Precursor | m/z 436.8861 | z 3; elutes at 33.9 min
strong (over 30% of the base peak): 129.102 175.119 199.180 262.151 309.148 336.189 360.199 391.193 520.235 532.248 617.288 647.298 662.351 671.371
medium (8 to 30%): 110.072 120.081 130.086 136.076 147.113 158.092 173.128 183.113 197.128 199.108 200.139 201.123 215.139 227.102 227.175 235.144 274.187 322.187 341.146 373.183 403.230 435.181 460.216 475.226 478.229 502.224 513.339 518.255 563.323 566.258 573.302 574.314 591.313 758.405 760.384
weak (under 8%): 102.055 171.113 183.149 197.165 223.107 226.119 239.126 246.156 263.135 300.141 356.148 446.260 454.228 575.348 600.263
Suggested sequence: KFDSLTPEESR (prob. 99%)
Elemental formula: C56H89N15O21; Matched intensity: 36%; Cleavages seen: 7 of 10; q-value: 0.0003; Organism: Drosophila melanogaster; Precursor neutral mass: 1307.636 Da; Order not shown by the fragments: K1-D3
Peak assignments: 102.055 E immonium; 120.081 F immonium; 158.092 y1-17; 175.119 y1; 262.151 y2; 300.141 y5-18(2+); 309.148 y5(2+); 373.183 b3-18; 391.193 b3; 460.216 b4-18; 478.229 b4; 502.224 y4-18; 520.235 y4; 573.302 b5-18; 591.313 b5; 600.263 y5-17; 617.288 y5

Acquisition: Organism(s): Drosophila melanogaster. The peptides come from proteins digested with trypsin. How were the spectra acquired? On Q Exactive, using HCD.